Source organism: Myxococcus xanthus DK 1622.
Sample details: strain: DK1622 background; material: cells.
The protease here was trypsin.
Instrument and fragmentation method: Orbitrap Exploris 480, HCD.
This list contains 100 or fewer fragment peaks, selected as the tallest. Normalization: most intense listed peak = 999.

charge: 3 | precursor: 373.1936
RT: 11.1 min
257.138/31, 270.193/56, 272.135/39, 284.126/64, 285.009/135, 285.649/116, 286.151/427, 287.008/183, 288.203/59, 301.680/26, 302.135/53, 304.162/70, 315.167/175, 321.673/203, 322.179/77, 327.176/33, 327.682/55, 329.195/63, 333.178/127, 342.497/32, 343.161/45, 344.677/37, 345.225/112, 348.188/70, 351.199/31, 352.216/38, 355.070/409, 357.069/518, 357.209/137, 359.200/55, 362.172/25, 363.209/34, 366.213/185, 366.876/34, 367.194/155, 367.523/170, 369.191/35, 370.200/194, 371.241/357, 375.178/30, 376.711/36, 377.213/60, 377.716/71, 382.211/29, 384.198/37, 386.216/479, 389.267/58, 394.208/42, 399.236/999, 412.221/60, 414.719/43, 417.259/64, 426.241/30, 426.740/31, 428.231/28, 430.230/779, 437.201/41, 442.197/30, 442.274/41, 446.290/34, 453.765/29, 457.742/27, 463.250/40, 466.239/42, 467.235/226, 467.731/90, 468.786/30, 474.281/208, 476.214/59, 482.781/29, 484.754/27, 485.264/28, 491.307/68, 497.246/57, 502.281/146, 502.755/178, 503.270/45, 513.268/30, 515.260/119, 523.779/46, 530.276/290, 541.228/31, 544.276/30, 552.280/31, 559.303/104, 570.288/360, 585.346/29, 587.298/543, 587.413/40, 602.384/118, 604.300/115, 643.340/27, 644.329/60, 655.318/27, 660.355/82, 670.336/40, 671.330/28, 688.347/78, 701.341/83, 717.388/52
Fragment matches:
257.138	y5-H2O(2+)
284.126	int. PEG
285.649	y6-H2O(2+)
286.151	b2
315.167	y3-H2O
333.178	y3
344.677	b6(2+)
367.194	p-H2O(3+)
367.523	p-NH3(3+)
371.241	a3
382.211	b3-NH3
384.198	b7-H2O(2+)
399.236	b3
412.221	y4-H2O
430.230	y4
502.281	a4
513.268	y5-H2O
530.276	b4
559.303	a5
570.288	y6-H2O
587.298	b5
660.355	a6
670.336	b6-H2O
688.347	b6
Likeliest peptide: RELMGTPEGK (confidence 99%)
Calculated mass: 1116.5597 Da
Precursor error: -0.7 ppm
Share of listed intensity explained: 46%
Backbone bonds with an ion: 6 of 9
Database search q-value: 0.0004
Measured neutral mass: 1116.559 Da
Another precursor seems to contribute: RLFGKEPNR/3 at m/z 372.88, with b2 270.193, y3 386.216, b3 417.259, b4 474.281, y4 515.260